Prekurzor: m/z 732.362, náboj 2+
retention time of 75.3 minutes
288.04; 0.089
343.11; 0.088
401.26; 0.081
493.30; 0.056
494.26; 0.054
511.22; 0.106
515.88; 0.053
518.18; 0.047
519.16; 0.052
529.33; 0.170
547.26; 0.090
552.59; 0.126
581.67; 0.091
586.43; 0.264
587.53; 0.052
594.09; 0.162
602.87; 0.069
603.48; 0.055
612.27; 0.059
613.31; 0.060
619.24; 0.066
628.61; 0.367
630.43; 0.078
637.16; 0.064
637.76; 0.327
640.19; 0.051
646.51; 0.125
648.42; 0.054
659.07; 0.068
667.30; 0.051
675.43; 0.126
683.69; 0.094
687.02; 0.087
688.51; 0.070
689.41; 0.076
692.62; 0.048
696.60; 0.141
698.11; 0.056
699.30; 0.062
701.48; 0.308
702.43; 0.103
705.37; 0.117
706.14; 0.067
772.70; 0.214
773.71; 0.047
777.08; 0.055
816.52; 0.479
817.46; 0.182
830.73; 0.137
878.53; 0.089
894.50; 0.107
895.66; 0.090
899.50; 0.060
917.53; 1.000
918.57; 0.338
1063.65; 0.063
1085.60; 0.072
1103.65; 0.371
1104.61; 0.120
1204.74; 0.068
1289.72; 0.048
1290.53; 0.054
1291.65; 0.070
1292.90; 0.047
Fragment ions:
343.11: b4-H2O
401.26: y3
529.33: b5-H2O or y4
547.26: b5
552.59: y9(2+)
586.43: y5
587.53: y5 isotope
594.09: y10-H2O(2+)
602.87: y10(2+)
630.43: b6-H2O
646.51: y11(2+)
648.42: b6
701.48: y6
702.43: y6 isotope
816.52: y7
817.46: y7 isotope
878.53: b8
899.50: y8-H2O
917.53: y8
918.57: y8 isotope
1085.60: y9-H2O
1103.65: y9
1104.61: y9 isotope
1204.74: y10
1289.72: b12
1291.65: y11
Call: ATSTWTDDGQLLR
Probability: 99%
Modifications: none
Formula: C62H98N18O23
Calculated mass: 1462.7052 Da
Measured neutral mass: 1462.709 Da

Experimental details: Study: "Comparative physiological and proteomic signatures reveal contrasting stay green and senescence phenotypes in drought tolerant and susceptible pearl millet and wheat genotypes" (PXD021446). The study covers Triticum aestivum and [Pennisetum] glaucum subsp. monodii. Conditions of this sample: extract: total protein, SDS-PAGE pre-fractionated, in-gel tryptic digest. Peptides were produced with trypsin as the protease. Precursors were fragmented using CID; instrument: LTQ Orbitrap Elite. Fragment m/z values are accurate only to about 0.5.